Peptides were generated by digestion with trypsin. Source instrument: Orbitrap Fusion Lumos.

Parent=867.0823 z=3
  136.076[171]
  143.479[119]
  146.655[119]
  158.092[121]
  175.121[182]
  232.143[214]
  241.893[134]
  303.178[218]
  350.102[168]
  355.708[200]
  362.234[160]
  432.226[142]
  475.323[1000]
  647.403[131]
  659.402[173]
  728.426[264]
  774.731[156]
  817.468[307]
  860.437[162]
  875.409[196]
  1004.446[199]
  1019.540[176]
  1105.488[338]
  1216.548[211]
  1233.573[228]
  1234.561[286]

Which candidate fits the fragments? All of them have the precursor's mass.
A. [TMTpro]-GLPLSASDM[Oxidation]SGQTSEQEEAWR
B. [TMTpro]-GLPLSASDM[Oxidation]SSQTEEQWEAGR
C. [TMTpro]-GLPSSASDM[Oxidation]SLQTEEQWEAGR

Which one? C, [TMTpro]-GLPSSASDM[Oxidation]SLQTEEQWEAGR. Counting the matched b and y ions gives 3 for A, 10 for B and 13 for C.

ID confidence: 99%
What each peak is:
475.323	b2
1105.488	y9
817.468	b6
728.426	b5-H2O
1233.573	y10
303.178	y3
232.143	y2
1216.548	y10-NH3
1004.446	y8
875.409	y7
175.121	y1
1019.540	b8
659.402	b4
350.102	SDM[Oxidation] internal
362.234	b1
432.226	y4
158.092	y1-NH3